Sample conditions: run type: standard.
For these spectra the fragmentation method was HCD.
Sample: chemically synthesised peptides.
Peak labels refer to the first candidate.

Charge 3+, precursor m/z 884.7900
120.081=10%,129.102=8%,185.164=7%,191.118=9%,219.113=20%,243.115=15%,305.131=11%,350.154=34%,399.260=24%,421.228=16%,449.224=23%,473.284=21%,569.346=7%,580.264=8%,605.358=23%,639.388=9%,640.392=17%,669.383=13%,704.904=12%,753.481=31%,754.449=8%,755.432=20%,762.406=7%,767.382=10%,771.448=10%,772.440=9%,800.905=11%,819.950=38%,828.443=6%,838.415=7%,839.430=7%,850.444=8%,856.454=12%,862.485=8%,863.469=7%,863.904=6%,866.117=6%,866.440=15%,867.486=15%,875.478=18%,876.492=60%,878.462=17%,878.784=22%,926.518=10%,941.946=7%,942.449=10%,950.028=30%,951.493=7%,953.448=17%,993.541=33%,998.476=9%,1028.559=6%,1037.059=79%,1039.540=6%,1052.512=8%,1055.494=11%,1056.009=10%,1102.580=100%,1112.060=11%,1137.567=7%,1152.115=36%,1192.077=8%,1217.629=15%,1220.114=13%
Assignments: [(473.284, "y4+"), (772.440, "y7+"), (605.358, "y11++"), (669.383, "y12++"), (704.904, "y13++"), (755.432, "y14++"), (819.950, "y15++"), (876.492, "y16++"), (950.028, "y17++"), (993.541, "y18++"), (1037.059, "y19++"), (1102.580, "y20++"), (1152.115, "y21++"), (1217.629, "y22++"), (219.113, "b2+"), (350.154, "b3+"), (449.224, "b4+"), (580.264, "b5+"), (867.486, "y16-H2O++"), (191.118, "a2+"), (421.228, "a4+"), (878.784, "parent-H2O+++"), (120.081, "Imm-F")]
Putative IDs:
1) FAMVMSSFLETAQPALRALDGLQR (prob. 99%)
Modifications: none | Precursor error: -3.1 ppm | Share of listed intensity explained: 60% | Neutral mass: 2651.348 Da | Residues the ladder does not order: F1-A2, P14-R17, A18-D20, G21-R24